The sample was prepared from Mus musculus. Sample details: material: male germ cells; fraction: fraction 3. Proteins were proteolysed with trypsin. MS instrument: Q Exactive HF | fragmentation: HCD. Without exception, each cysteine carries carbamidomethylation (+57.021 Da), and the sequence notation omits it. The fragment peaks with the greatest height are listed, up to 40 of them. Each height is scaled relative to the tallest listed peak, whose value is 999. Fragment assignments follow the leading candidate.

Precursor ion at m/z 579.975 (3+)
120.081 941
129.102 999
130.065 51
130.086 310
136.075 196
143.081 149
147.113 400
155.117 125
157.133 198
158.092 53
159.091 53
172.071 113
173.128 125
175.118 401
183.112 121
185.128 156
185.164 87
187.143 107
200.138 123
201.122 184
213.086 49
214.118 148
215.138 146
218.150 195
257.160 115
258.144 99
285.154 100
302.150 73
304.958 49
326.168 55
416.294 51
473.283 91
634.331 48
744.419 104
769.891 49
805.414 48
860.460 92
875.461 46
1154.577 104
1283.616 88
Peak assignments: y1 at 147.113; y2 at 218.150; y9 at 1154.577; y10 at 1283.616; y13^2+ at 769.891; y14^2+ at 805.414; b2 at 200.138; y1-H2O at 129.102; y1-NH3 at 130.086; y2-NH3 at 201.122; b2-NH3 at 183.112; internal AAA at 214.118; F immonium at 120.081
Leading candidate: KAAALEFLN[Deamidated]RFEEAK
Confidence in the match: 80%
Competing matches: another sequence or form, 20%
Precursor neutral mass: 1736.903 Da